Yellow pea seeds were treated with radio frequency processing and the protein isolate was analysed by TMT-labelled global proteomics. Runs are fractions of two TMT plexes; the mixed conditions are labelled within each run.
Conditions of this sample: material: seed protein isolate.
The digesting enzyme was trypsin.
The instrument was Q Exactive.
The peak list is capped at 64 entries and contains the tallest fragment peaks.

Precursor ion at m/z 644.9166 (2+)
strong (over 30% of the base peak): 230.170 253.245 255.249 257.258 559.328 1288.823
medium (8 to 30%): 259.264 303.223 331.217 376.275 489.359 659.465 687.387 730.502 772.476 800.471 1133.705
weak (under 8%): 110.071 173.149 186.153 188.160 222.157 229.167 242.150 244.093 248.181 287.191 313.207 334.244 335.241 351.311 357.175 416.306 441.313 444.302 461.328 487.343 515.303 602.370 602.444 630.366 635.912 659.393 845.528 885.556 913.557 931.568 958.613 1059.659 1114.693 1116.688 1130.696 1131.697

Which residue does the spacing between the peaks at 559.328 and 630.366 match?
With a residue mass of 71.037, alanine (A) matches the gap of 71.038.

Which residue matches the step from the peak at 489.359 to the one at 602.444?
The separation is 113.085, consistent with leucine or isoleucine (L/I) at residue mass 113.084.

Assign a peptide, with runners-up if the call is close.
[+229.1629]-TLDAGLLK[+229.1629] 0.99

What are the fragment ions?
intact tag	230.170
internal AGL	242.150
internal DAG	244.093
a1	303.223
b1	331.217
internal LDAG	357.175
y1	376.275
a2	416.306
b2	444.302
y2	489.359
b3	559.328
a4	602.370
y3	602.444
b4	630.366
precursor-H2O++	635.912
a5	659.393
y4	659.465
b5	687.387
y5	730.502
a6	772.476
b6	800.471
y6	845.528
a7	885.556
b7	913.557
y7	958.613
precursor	1288.823

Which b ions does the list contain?
b1, b2, b3, b4, b5, b6 and b7.